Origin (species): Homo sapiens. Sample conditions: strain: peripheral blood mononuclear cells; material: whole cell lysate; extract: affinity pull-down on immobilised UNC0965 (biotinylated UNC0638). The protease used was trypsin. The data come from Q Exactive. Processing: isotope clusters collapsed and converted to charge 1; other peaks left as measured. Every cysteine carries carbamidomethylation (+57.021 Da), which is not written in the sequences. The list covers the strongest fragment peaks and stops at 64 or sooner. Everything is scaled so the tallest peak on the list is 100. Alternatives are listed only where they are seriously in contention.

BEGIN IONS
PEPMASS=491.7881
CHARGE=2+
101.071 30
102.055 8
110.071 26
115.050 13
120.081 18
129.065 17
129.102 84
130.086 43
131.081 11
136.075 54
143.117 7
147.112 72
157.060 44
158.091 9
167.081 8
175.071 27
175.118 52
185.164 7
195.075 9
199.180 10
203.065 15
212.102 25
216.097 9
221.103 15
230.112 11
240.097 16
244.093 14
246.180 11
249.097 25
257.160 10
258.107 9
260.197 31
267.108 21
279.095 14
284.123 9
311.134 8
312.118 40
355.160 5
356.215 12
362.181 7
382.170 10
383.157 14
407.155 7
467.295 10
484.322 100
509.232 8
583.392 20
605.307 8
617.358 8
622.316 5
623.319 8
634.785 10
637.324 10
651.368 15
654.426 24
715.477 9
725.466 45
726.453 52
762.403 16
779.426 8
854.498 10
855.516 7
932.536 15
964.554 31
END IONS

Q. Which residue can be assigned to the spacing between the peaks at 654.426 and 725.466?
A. Gap 71.040: alanine (A), residue mass 71.037.

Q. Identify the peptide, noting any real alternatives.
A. QEAAVPLVR
How sure: almost certain

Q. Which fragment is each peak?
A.
m/z 175.118: y1 +R
m/z 484.322: y4 +PLV
m/z 583.392: y5 +V
m/z 654.426: y6 +A
m/z 725.466: y7 +A
m/z 854.498: y8 +E
m/z 258.107: b2 +QE
m/z 158.091: y1-NH3
m/z 257.160: y2-NH3
m/z 467.295: y4-NH3
m/z 240.097: b2-H2O
m/z 311.134: b3-H2O
m/z 312.118: b3-NH3
m/z 382.170: b4-H2O
m/z 383.157: b4-NH3
m/z 101.071: a1
m/z 230.112: a2
m/z 102.055: imm E

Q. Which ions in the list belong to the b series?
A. b2.

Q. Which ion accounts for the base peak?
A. m/z 484.322 is y4: the last 4 residues (PLVR), charge 1+.